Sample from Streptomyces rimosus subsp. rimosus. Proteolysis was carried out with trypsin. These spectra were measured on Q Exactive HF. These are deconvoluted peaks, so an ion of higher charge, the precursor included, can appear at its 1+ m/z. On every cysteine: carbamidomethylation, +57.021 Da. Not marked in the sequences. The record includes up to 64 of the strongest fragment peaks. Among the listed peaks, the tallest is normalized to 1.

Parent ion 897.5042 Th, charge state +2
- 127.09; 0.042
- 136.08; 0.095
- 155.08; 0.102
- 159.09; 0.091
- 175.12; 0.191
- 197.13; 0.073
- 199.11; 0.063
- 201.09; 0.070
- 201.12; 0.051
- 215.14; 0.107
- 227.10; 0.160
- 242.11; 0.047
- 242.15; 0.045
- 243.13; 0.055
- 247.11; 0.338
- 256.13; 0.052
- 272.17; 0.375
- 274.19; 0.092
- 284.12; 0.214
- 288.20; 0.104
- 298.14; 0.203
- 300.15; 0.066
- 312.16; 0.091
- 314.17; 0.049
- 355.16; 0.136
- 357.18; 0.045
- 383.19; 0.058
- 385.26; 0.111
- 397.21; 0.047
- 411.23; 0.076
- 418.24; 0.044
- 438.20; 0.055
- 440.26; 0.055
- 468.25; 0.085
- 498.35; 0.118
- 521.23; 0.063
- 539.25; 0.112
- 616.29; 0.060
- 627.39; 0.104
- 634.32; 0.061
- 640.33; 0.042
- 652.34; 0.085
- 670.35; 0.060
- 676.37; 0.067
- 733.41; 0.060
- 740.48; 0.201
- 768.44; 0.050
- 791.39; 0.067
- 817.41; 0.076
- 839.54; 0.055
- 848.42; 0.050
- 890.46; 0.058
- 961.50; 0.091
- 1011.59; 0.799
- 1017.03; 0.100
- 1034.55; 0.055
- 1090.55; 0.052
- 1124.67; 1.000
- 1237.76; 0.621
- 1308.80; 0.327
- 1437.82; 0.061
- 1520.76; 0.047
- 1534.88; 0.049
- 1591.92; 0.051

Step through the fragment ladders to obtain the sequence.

The precursor is at m/z 897.5042, its charge is 2+, and its neutral mass is 1792.994 Da.

The y ladder begins at 19.018 (water plus a proton) and is read from the C-terminus:
y1 175.12: +156.10 = R
y2 272.17: +97.05 = P
y3 385.26: +113.09 = L/I
y4 498.35: +113.09 = L/I
y5 627.39: +129.04 = E
y6 740.48: +113.09 = L/I
y7 839.54: +99.06 = V
y9 1011.59: +172.05 = possibly D + G
y10 1124.67: +113.08 = L/I
y11 1237.76: +113.09 = L/I
y12 1308.80: +71.04 = A
y14 1534.88: +226.08 = possibly E + P
y15 1591.92: +57.04 = G
Beyond the last y ion, up to the whole peptide (MH+): 202.08 = possibly A + M, or T + T

From a start of one proton (1.007), the b ions read from the N-terminal end:
b(n) 357.18: +356.17 = residues left unassigned
b(n) 670.35: +313.17 = residues left unassigned

Across the two ladders, b 357.18 to the complement of y 1534.88: 97.05 = P
Across the two ladders, b 357.18 to the complement of y 1308.80: 129.03 = E

Together the steps give [gap 202.08]GPEALL[gap 172.05]VLELLPR, with each open stretch written as its mass. Each L may be isoleucine.

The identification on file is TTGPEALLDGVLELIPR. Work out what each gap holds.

202.08 Da is TT, whose residues add up to 202.095.
172.05 Da is DG, whose residues add up to 172.048.
Peptide mass: 1792.993 Da (calculated).

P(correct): 99%
Ion assignments:
175.12	y1
272.17	y2
385.26	y3
498.35	y4
627.39	y5
740.48	y6
839.54	y7
1011.59	y9
1124.67	y10
1237.76	y11
1308.80	y12
1437.82	y13
1534.88	y14
1591.92	y15
357.18	b4
670.35	b7
242.11	b3-H2O
539.25	b6-H2O
652.34	b7-H2O
127.09	internal-GP-CO
155.08	internal-GP
199.11	internal-PE-CO
201.09	internal-EA
215.14	internal-LE-CO
227.10	internal-PE
243.13	internal-LE
284.12	internal-GPE
298.14	internal-PEA
355.16	internal-GPEA
411.23	internal-PEAL